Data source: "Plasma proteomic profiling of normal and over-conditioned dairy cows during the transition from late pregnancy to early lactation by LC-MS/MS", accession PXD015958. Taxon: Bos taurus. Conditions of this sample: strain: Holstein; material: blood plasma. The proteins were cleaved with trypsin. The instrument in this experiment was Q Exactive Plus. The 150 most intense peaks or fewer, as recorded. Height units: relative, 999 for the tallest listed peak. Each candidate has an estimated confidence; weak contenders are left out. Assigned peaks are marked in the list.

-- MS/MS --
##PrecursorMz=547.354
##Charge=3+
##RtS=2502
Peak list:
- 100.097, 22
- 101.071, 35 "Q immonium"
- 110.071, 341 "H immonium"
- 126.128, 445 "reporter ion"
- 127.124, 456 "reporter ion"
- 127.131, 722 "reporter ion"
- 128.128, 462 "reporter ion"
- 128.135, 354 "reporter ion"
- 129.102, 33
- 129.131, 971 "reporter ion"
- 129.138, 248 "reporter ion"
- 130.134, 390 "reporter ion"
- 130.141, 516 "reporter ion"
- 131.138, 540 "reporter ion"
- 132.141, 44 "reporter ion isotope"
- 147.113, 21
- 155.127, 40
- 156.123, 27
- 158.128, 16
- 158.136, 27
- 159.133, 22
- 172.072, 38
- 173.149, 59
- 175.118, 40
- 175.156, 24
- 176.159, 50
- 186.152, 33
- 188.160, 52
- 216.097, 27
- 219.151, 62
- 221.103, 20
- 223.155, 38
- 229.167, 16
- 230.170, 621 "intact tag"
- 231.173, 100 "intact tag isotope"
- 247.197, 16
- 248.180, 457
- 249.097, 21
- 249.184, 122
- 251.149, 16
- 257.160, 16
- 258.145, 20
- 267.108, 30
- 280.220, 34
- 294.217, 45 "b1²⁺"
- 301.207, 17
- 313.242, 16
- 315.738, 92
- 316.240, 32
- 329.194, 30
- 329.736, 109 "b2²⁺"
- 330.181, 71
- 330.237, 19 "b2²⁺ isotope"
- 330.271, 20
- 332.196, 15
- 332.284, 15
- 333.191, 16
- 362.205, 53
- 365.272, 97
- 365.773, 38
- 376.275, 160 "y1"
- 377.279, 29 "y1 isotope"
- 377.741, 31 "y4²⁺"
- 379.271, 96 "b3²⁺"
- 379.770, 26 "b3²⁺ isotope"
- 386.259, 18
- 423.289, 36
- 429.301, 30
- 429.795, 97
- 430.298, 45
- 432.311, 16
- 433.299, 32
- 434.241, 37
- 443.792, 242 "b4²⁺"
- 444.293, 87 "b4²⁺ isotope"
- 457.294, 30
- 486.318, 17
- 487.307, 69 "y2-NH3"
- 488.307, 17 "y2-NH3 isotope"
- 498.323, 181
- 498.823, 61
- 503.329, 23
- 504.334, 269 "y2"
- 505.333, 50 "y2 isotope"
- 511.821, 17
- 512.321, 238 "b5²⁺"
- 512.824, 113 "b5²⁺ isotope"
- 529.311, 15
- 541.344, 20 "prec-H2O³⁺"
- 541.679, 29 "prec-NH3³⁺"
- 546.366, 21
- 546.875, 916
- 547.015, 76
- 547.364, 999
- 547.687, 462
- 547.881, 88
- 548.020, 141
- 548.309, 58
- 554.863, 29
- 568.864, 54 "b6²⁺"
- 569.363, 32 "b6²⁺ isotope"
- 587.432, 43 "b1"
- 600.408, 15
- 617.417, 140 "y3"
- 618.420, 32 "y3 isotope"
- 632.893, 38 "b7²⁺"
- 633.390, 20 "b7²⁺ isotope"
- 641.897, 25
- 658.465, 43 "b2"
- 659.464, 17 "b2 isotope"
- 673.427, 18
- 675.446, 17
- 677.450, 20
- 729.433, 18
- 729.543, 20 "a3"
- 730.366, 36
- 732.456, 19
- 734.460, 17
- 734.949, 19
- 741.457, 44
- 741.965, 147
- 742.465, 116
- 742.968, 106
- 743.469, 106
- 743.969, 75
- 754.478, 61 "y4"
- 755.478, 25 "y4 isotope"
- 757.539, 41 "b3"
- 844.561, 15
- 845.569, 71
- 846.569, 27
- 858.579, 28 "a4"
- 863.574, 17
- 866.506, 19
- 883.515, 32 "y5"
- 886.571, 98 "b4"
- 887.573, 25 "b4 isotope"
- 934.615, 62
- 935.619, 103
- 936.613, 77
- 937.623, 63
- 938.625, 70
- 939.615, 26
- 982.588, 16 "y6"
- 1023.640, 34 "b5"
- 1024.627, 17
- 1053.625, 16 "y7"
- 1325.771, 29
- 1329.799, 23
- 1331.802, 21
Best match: (tmt)-K(tmt)AVEHIQK(tmt)
Conf.: 0.99
Modified residues: a TMT 6/10/11-plex tag on the N-terminus, a TMT 6/10/11-plex tag on K1 and a TMT 6/10/11-plex tag on K8
Elemental formula: C66[13C]12H133N16[15N]3O18
Share of listed intensity explained: 56%
Backbone bonds with an ion: 7 of 7
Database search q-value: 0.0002
Protein match: Apolipoprotein A-IV (APOA4, Q32PJ2)
Stretches of unproven order: none